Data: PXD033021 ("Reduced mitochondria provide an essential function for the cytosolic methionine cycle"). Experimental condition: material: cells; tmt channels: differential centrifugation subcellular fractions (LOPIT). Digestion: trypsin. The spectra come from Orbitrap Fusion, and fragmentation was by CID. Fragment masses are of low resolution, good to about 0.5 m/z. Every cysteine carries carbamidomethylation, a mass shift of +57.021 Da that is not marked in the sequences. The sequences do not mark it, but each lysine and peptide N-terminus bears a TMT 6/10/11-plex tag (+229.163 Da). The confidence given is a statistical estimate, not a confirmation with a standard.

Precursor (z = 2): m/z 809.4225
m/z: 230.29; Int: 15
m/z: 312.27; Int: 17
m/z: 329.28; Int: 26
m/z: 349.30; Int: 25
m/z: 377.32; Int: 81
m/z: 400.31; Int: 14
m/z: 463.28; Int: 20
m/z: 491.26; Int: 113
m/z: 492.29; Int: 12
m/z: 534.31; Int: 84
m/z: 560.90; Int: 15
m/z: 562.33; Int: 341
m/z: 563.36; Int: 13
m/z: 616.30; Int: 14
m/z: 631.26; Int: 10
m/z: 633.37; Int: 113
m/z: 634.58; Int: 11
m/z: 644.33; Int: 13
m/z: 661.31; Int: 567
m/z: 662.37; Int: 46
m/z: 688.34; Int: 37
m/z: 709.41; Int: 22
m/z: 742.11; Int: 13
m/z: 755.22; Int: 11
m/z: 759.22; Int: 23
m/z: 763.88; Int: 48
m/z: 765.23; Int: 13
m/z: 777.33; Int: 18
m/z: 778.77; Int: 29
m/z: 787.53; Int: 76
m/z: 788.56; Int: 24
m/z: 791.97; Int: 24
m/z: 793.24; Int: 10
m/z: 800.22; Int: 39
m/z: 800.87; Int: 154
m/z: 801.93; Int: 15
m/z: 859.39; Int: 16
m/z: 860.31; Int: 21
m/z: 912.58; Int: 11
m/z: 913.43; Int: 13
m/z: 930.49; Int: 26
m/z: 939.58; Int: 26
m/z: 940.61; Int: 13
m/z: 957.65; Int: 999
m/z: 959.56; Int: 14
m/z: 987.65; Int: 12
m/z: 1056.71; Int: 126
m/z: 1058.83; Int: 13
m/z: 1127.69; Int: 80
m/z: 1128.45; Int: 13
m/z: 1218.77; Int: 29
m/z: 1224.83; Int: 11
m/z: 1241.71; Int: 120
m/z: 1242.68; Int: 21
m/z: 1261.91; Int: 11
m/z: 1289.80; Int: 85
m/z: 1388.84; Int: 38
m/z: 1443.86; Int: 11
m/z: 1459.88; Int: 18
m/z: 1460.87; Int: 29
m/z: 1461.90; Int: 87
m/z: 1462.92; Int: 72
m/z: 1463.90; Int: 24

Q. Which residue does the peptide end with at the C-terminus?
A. R, that is, arginine.

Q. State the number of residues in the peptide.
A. Its length is 14 residues.

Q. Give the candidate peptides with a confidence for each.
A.
  FNAVPTAGACAPGR (confidence 99%)

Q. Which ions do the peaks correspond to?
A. 957.65 = y10; 661.31 = b4; 562.33 = b3; 1056.71 = y11; 1241.71 = y13; 491.26 = b2; 633.37 = a4; 1289.80 = b11; 534.31 = a3; 377.32 = b1; 1127.69 = y12; 662.37 = b4 isotope; 688.34 = y7; 1218.77 = b10; 329.28 = y3; 939.58 = y10-H2O; 930.49 = b7; 349.30 = a1; 1242.68 = y13 isotope; 860.31 = y9; 563.36 = b3 isotope; 492.29 = b2 isotope

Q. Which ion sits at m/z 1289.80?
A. The annotation at m/z 1289.80 is b11, which stands for the first 11 residues (FNAVPTAGACA), charge 1+.

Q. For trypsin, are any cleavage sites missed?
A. Missed cleavages: none.

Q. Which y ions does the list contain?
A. y3, y7, y9, y10, y11, y12 and y13.